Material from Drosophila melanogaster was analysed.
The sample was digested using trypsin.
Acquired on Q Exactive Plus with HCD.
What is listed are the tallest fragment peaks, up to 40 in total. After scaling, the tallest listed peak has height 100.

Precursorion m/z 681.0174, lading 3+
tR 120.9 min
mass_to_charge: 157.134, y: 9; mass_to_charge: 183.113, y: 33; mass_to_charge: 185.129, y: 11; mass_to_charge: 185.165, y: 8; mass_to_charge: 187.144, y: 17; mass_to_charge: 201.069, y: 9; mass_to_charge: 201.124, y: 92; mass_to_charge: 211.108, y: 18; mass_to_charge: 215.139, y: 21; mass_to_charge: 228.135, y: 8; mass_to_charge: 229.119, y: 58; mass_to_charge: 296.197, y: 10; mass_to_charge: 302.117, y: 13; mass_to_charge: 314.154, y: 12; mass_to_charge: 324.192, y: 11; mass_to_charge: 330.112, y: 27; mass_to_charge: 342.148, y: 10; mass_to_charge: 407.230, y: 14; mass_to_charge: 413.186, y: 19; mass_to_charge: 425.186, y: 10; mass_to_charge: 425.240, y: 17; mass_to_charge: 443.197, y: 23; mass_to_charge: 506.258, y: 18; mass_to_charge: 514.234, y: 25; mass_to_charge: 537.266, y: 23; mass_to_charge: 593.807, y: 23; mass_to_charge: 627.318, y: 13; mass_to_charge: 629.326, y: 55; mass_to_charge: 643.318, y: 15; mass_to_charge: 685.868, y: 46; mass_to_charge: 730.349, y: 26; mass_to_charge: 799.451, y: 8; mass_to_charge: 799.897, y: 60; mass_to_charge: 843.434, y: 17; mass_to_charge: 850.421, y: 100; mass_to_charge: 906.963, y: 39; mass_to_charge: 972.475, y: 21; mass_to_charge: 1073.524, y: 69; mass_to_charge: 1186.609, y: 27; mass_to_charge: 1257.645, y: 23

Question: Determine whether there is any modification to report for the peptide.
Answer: Yes, this peptide carries N-ethylmaleimide on C5.

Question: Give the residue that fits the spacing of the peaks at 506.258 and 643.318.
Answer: Between the peaks lies a gap of 137.060, matching histidine (H), for which the residue mass is 137.059.

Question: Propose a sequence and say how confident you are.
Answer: {"EVITC(nem)LAITELSHGSNTK": "very high, 99%"}

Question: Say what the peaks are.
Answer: y5 506.26 | y6 +H 643.32 | y7 +S 730.35 | y8 +L 843.43 | y9 +E 972.48 | y10 +T 1073.52 | y10^2 537.27 | y11 +I 1186.61 | y11^2 593.81 | y12 +A 1257.65 | y12^2 629.33 | y13^2 +L 685.87 | y14^2 +C(nem) 799.90 | y15^2 +T 850.42 | y16^2 +I 906.96 | b2 +EV 229.12 | b2-H2O 211.11 | b3-H2O 324.19 | b4-H2O 425.24 | a2 201.12 | int(LA-CO) 157.13 | int(LA) 185.13 | int(IT-CO) 187.14 | int(IT) 215.14 | int(TC(nem)-CO) 302.12 | int(C(nem)L-CO) 314.15 | int(TC(nem)) 330.11 | int(C(nem)L) 342.15 | int(C(nem)LA) 413.19 | int(ITC(nem)-H2O) 425.19 | int(ITC(nem)) 443.20 | int(TC(nem)LA) 514.23

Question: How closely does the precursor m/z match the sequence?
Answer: Calc. m/z 681.0139, error +5.2 ppm.

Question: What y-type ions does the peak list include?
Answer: y5, y6, y7, y8, y9, y10, y11, y12, y13, y14, y15 and y16.